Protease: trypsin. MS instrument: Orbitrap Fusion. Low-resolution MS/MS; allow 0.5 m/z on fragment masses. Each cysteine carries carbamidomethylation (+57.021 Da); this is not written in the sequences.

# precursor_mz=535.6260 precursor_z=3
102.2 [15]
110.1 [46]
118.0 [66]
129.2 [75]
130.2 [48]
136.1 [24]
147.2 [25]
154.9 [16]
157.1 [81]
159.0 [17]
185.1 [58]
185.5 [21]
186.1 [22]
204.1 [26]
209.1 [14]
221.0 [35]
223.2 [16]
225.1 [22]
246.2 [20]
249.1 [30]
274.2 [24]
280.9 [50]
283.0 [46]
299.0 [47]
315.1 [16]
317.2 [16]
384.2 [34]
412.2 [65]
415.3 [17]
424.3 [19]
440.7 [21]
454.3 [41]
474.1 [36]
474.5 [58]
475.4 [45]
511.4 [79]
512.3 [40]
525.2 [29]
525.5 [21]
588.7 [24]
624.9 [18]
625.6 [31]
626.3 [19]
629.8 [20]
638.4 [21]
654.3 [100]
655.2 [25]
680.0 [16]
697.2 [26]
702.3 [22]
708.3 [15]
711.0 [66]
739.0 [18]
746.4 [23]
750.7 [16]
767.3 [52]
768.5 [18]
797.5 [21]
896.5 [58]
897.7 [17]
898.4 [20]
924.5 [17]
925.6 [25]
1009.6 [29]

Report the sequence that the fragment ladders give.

The precursor's neutral mass is 1603.856 Da, given m/z 535.6260 and charge 3+.

We read the y series from the C-terminus, starting from water plus a proton (19.018):
y1 147.2: +128.2 = K/Q
y2 246.2: +99.0 = V
y3 317.2: +71.0 = A
y4 454.3: +137.1 = H
y5 525.2: +70.9 = A
y6 654.3: +129.1 = E
y7 767.3: +113.0 = L/I
y8 896.5: +129.2 = E
y9 1009.6: +113.1 = L/I
Interval from the last y ion to the full peptide (MH+): 595.3 = a gap, not read here

Putting the steps together: [595.3 Da]LELEAHAV(K/Q). This is not a full sequence. L is written for L/I.

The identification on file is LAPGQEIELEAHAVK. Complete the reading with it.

- LAPGQE: calculated 595.297, observed 595.3
Total: 1603.857 Da calculated, 1603.856 Da from the precursor.

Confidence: near certain
What each peak is:
110.1,immonium H
129.2,y1-18
147.2,y1
157.1,a2
185.1,b2
246.2,y2
317.2,y3
384.2,y7^2
454.3,y4
474.5,y13^3
525.2,y5
624.9,y11-18^2
654.3,y6
655.2,y6 M+1
711.0,y13^2
746.4,y14^2
767.3,y7
768.5,y7 M+1
896.5,y8
897.7,y8 M+1
1009.6,y9